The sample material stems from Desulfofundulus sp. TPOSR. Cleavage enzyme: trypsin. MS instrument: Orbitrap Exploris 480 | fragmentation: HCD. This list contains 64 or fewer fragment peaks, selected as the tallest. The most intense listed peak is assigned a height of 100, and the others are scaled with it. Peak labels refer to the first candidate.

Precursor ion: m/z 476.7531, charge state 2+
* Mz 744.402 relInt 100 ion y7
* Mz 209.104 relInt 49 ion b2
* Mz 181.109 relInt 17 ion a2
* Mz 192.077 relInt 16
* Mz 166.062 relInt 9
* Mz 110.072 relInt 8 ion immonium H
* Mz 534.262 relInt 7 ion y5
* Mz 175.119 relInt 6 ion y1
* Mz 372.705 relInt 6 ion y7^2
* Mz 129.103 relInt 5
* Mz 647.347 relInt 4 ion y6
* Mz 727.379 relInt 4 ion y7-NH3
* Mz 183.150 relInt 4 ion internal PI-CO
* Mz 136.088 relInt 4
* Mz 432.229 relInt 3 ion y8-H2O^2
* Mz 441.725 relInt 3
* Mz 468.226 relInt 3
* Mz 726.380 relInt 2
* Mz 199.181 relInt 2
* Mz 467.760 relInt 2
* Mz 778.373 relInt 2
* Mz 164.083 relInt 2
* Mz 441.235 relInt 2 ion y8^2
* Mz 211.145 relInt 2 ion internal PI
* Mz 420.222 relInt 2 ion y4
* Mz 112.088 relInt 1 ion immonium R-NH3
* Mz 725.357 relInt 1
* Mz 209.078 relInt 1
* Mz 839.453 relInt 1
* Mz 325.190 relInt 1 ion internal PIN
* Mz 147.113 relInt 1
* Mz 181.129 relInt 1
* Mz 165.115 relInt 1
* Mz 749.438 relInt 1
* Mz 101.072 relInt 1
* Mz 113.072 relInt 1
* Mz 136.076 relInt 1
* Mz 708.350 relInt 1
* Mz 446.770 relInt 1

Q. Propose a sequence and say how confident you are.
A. AHPINSSAR
Chance of being right: 99%

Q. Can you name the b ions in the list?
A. b2.